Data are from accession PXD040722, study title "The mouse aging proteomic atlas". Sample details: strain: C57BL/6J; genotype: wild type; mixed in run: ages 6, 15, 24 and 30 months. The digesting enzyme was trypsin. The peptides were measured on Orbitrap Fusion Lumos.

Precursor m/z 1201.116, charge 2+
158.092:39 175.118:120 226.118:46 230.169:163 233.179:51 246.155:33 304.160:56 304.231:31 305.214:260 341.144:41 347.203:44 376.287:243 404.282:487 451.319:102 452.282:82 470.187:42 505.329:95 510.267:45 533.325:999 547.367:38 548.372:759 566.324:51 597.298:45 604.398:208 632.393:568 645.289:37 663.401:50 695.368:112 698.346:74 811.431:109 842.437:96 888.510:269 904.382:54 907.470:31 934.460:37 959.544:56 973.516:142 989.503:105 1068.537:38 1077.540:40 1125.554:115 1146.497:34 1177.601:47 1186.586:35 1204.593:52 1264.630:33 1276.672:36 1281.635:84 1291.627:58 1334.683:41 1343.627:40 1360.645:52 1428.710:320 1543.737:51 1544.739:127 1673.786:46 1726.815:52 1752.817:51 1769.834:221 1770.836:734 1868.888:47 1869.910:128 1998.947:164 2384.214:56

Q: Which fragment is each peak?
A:
175.118 → y1
246.155 → y2
347.203 → y3
510.267 → y4
597.298 → y5
698.346 → y6
811.431 → y7
1068.537 → y9
1125.554 → y10
1281.635 → y12
1428.710 → y13
1543.737 → y14
1769.834 → y16
1868.888 → y17
404.282 → b1
533.325 → b2
632.393 → b3
973.516 → b6
1177.601 → b8
1276.672 → b9
158.092 → y1-17
1752.817 → y16-17
376.287 → a1
505.329 → a2
604.398 → a3
645.289 → int(PEDFGV)
305.214 → intact tag

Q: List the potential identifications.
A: [+304.2071]-VEVPEDFGVGQEITSYTAR (prob. 99%)

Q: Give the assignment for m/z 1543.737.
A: mz=1543.737; ion=y14; description=the last 14 residues (DFGVGQEITSYTAR), charge 1+

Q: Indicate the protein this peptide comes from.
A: Cadherin-1 (Cdh1, P09803), residues 495 to 513.